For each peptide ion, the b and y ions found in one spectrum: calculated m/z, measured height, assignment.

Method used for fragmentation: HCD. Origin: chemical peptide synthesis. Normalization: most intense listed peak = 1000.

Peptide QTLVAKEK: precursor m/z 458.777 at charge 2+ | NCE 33
BEGIN PEAKS
147.113	549 <y1>
230.114	99 <b2>
276.155	324 <y2>
287.682	42 <y5(2+)>
343.198	42 <b3>
344.224	56 <y6(2+)>
385.724	28 <b7(2+)>
404.250	296 <y3>
442.266	42 <b4>
475.287	1000 <y4>
574.356	676 <y5>
687.440	493 <y6>
770.441	239 <b7>
END PEAKS

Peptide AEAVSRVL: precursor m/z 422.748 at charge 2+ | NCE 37
BEGIN PEAKS
132.102	50 <y1>
201.087	670 <b2>
231.170	60 <y2>
272.124	120 <b3>
387.271	70 <y3>
474.303	600 <y4>
573.372	380 <y5>
614.326	10 <b6>
644.409	1000 <y6>
773.452	70 <y7>
END PEAKS

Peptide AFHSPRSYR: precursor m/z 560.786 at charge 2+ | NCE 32
BEGIN PEAKS
175.119	1000 <y1>
219.113	177 <b2>
356.172	632 <b3>
383.204	265 <y6(2+)>
451.733	824 <y7(2+)>
525.267	323 <y8(2+)>
678.368	206 <y5>
765.400	265 <y6>
902.459	191 <y7>
946.453	309 <b8>
END PEAKS

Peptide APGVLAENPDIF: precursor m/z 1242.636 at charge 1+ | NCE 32
BEGIN PEAKS
166.086	30 <y1>
169.097	100 <b2>
226.119	260 <b3>
279.170	110 <y2>
325.187	680 <b4>
438.271	1000 <b5>
491.250	490 <y4>
509.308	390 <b6>
605.293	90 <y5>
638.351	590 <b7>
752.394	560 <b8>
849.446	50 <b9>
964.473	160 <b10>
1077.557	60 <b11>
1171.599	30 <y11>
END PEAKS

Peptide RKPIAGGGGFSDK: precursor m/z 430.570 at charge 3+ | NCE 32
BEGIN PEAKS
147.113	410 <y1>
191.632	100 <b3(2+)>
248.174	70 <b4(2+)>
262.140	200 <y2>
285.203	270 <b2>
305.645	70 <y6(2+)>
334.156	40 <y7(2+)>
349.172	400 <y3>
362.667	40 <y8(2+)>
397.735	50 <b9(2+)>
471.269	40 <b10(2+)>
495.340	190 <b4>
496.240	140 <y4>
553.262	200 <y5>
566.377	130 <b5>
572.299	60 <b12(2+)>
610.283	260 <y6>
623.399	50 <b6>
667.305	410 <y7>
680.420	40 <b7>
724.326	1000 <y8>
794.463	110 <b9>
795.363	510 <y9>
941.532	40 <b10>
END PEAKS